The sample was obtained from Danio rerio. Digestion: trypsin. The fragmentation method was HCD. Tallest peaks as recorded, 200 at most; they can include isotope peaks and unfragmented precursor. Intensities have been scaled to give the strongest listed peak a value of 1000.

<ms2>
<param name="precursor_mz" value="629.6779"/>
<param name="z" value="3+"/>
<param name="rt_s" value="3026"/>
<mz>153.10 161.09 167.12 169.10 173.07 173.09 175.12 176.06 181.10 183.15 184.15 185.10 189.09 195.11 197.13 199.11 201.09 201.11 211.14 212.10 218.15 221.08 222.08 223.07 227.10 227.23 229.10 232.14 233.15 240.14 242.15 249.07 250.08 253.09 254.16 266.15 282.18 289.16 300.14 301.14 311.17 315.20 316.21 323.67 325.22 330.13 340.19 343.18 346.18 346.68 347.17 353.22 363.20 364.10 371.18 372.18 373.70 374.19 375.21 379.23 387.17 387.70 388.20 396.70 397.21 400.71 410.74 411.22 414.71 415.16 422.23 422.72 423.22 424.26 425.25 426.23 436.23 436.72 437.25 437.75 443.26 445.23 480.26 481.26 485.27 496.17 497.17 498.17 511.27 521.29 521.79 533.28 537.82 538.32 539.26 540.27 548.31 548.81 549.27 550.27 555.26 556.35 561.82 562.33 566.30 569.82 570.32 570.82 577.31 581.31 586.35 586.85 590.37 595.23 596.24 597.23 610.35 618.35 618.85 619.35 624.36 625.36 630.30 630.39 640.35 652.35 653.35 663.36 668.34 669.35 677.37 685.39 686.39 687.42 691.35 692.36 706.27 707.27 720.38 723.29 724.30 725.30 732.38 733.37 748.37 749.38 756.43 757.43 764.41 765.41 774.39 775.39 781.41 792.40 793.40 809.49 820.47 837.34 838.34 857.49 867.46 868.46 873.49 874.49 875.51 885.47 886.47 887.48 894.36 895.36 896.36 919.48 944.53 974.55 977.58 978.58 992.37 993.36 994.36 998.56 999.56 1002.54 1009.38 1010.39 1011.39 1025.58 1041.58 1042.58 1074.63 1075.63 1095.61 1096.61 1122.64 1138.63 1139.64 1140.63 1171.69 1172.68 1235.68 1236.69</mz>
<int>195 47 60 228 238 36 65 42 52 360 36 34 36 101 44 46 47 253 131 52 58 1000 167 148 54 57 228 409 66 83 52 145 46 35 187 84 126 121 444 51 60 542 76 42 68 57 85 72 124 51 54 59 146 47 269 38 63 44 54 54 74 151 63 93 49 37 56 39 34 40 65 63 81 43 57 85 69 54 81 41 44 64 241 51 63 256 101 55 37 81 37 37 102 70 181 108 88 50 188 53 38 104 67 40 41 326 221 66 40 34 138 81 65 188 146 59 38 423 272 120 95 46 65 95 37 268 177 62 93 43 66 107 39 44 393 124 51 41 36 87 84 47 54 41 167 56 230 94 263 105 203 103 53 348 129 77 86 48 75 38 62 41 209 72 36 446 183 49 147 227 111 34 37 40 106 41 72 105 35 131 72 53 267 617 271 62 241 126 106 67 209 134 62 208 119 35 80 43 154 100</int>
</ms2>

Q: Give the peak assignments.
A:
- 218.15: y2 +AK
- 315.20: y3 +P
- 443.26: y4 +Q
- 556.35: y5 +L
- 685.39: y6 +E
- 756.43: y7 +A
- 885.47: y8 +E
- 998.56: y9 +I
- 1095.61: y10 +P
- 548.31: y10++
- 254.16: b2 +PR
- 480.26: b4 +PE
- 577.31: b5 +P
- 289.16: b5++
- 691.35: b6 +N
- 346.18: b6++
- 792.40: b7 +T
- 396.70: b7++
- 445.23: b8++ +P
- 1002.54: b9 +I
- 566.30: b10++ +E
- 425.25: y4-H2O
- 426.23: y4-NH3
- 867.46: y8-H2O
- 774.39: b7-H2O
- 387.70: b7-H2O++
- 436.23: b8-H2O++
- 663.36: a6
- 764.41: a7
- 330.13: int EAE
- 340.19: int PIE
- 411.22: int PIEA
- 540.27: int PIEAE
- 653.35: int PIEAEL
- 316.21: y3 isotope
- 346.68: b6++ isotope
- 388.20: b7-H2O++ isotope
- 397.21: b7++ isotope
- 481.26: b4 isotope
- 548.81: y10++ isotope
- 686.39: y6 isotope
- 692.36: b6 isotope
- 757.43: y7 isotope
- 765.41: a7 isotope
- 775.39: b7-H2O isotope
- 793.40: b7 isotope
- 868.46: y8-H2O isotope
- 886.47: y8 isotope
- 887.48: y8 2nd isotope
- 999.56: y9 isotope
- 1096.61: y10 isotope

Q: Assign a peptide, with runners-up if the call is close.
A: {"PRPEPNTPIEAELQPAK": "90%"}

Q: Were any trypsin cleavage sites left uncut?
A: No site was missed.

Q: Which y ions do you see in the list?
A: y2, y3, y4, y5, y6, y7, y8, y9 and y10.